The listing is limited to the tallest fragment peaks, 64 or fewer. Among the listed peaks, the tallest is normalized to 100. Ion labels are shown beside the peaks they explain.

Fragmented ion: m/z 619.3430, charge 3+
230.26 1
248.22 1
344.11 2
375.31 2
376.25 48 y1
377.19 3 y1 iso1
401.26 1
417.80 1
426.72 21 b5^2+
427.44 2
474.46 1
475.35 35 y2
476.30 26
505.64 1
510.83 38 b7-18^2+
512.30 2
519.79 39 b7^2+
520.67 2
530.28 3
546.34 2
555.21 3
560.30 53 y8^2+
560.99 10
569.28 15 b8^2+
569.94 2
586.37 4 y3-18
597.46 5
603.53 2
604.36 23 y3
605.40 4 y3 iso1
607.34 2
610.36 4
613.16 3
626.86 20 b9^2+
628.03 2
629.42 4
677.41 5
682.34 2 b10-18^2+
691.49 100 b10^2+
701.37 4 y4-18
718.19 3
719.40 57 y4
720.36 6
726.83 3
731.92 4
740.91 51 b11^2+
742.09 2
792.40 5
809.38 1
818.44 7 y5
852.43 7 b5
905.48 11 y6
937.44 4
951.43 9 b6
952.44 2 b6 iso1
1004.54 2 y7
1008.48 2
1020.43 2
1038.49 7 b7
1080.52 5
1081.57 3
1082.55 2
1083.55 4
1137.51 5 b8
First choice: [+229.1629]-RYSTDVSVDEVK[+229.1629]
Confidence in the match: 90%
Alternatives: nothing close
Share of listed intensity explained: 80% | Cleavages seen: 8 of 11 | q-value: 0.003 | Source protein: Glutamate dehydrogenase 1, mitochondrial (Glud1, P26443) | Residues: 151-162 | Protein's organism: Mus musculus | Measured neutral mass: 1855.007 Da | Peptide ends: one end was not made by the enzyme

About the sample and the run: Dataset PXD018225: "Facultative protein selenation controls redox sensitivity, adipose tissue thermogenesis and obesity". The sample derives from Mus musculus. The sample was digested using trypsin. Instrument used: LTQ Orbitrap Velos. Fragmentation used: CID. Expect fragment mass errors of up to 0.5 m/z.